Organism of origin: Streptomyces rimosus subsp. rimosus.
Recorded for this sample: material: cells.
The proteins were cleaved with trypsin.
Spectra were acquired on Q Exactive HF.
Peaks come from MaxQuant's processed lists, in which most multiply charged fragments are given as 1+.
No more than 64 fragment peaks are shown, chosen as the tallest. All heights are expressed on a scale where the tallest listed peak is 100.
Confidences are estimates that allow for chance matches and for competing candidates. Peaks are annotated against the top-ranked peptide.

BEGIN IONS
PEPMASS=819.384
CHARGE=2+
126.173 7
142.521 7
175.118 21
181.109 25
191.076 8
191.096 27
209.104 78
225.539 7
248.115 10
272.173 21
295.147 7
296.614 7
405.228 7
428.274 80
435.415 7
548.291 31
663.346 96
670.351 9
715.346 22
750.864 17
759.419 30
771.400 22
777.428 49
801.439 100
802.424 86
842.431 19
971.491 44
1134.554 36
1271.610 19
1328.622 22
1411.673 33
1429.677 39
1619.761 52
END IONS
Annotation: [(175.12, "y1"), (181.11, "a2"), (191.10, "b2-H2O"), (209.10, "b2"), (405.23, "y3"), (670.35, "y6"), (715.35, "y13(2+)"), (750.86, "y14(2+)"), (771.40, "y7"), (842.43, "y8"), (971.49, "y9"), (1134.55, "y10"), (1271.61, "y11"), (1328.62, "y12"), (1411.67, "y13-H2O"), (1429.68, "y13")]
Rank 1: HATGHYEATGHAVMR (prob. 0.99)
Mods: none; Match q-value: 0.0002; Organism: Streptomyces rimosus; Order taken from the database: G10-A12, V13-M14